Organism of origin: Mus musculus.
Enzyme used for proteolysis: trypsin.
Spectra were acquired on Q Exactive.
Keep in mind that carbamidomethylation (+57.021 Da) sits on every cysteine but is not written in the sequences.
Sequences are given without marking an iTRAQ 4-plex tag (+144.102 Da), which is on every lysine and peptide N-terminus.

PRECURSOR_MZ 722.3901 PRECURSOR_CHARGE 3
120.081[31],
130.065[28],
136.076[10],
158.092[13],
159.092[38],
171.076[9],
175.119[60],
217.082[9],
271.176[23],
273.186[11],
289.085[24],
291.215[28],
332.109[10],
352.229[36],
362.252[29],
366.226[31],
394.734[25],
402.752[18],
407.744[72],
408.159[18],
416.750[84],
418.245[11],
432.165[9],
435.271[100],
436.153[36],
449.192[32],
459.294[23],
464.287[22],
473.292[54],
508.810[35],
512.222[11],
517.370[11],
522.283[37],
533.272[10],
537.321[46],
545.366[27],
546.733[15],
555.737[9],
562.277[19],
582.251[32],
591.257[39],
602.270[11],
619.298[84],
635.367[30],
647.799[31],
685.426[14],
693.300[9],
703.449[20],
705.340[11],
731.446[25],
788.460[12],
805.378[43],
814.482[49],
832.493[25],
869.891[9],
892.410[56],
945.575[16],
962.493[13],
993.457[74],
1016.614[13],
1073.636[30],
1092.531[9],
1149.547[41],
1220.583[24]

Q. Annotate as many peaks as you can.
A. 175.119 -> y1; 449.192 -> y4; 562.277 -> y5; 619.298 -> y6; 805.378 -> y7; 892.410 -> y8; 993.457 -> y9; 1092.531 -> y10; 1149.547 -> y11; 1220.583 -> y12; 545.366 -> b3; 273.186 -> b3++; 731.446 -> b4; 366.226 -> b4++; 832.493 -> b5; 416.750 -> b5++; 945.575 -> b6; 473.292 -> b6++; 1016.614 -> b7; 508.810 -> b7++; 1073.636 -> b8; 537.321 -> b8++; 158.092 -> y1-NH3; 432.165 -> y4-NH3; 602.270 -> y6-NH3; 814.482 -> b5-H2O; 407.744 -> b5-H2O++; 464.287 -> b6-H2O++; 517.370 -> a3; 703.449 -> a4; 159.092 -> imm. W

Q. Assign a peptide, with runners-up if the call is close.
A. KGAWTLAGVTSWGLGCGR - very strong

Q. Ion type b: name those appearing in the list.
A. b3, b4, b5, b6, b7 and b8.

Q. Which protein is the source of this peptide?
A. Ovochymase-2 (Ovch2, Q7M761), residues 250 to 267.